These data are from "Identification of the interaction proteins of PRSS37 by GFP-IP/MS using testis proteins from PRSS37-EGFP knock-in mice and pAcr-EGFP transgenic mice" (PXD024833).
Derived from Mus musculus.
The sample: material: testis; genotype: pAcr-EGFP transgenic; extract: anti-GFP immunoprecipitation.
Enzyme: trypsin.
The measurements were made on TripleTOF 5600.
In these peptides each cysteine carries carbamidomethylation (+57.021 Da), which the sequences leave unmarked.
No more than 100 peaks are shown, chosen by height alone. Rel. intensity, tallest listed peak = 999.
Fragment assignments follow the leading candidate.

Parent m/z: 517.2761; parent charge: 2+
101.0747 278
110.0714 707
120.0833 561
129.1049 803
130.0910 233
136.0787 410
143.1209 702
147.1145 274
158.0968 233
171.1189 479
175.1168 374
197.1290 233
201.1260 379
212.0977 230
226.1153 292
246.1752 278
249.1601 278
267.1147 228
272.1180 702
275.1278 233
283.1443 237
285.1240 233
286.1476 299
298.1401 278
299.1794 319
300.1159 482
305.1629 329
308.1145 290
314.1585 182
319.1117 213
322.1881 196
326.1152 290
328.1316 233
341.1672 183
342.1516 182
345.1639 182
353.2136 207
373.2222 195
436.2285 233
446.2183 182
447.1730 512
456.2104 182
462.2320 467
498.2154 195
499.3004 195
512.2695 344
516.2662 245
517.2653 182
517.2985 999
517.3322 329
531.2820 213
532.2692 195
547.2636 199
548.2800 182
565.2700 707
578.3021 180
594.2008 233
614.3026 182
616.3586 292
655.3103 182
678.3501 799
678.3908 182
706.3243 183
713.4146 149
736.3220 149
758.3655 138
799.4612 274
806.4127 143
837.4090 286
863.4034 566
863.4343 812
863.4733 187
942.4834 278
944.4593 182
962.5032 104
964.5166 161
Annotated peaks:
y1	175.12
y2-NH3	305.16
y2	322.19
y3	436.23
y4-H2O	547.26
y4	565.27
y5	678.35
y6	806.41
y7	863.43
y8	962.50
Sequence: AVGQLENFR (0.99)
PTMs: none
Calculated mass: 1032.5352 Da
Error: +2.3 ppm
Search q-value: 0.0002
Measured neutral mass: 1032.538 Da